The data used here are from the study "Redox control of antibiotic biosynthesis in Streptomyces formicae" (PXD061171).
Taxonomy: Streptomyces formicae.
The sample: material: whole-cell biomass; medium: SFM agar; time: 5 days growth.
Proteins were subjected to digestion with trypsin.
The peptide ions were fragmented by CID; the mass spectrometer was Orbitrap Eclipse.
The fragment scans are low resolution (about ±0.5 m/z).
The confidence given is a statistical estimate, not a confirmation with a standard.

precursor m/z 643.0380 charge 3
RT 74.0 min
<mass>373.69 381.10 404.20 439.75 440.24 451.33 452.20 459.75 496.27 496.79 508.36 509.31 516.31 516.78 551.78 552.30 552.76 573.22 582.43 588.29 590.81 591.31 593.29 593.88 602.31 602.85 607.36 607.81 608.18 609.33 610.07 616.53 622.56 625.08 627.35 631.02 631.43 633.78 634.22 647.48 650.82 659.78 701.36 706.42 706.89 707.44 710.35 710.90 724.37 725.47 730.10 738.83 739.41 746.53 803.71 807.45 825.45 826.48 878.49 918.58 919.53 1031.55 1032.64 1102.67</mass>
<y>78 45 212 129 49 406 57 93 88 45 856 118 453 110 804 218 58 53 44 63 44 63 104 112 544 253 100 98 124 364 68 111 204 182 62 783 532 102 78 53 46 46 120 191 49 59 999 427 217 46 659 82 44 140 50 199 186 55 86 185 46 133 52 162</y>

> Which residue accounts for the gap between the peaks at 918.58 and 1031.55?
The gap equals 112.97 and corresponds to leucine or isoleucine (L/I), which has a residue mass of 113.08.

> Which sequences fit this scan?
(+304.21)-QTLVGDLATDTGK(+304.21)
Certainty: very high

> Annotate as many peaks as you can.
ion	m/z
y6-H2O^2+	439.75
y1	451.33
y1 isotope	452.20
b6^2+	459.75
y7-H2O^2+	496.27
y2	508.36
y2 isotope	509.31
b7^2+	516.78
b8^2+	551.78
y9-H2O^2+	582.43
b9^2+	602.31
y3	609.33
b3	647.48
b10-H2O^2+	650.82
b10^2+	659.78
b11-H2O^2+	701.36
y4-H2O	706.42
b11^2+	710.35
y4	724.37
y4 isotope	725.47
b12-H2O^2+	730.10
b12^2+ or y12-H2O^2+	738.83
b4	746.53
y5-H2O	807.45
y5	825.45
y5 isotope	826.48
y6-H2O	878.49
b6	918.58
b6 isotope	919.53
b7	1031.55
b7 isotope	1032.64
b8	1102.67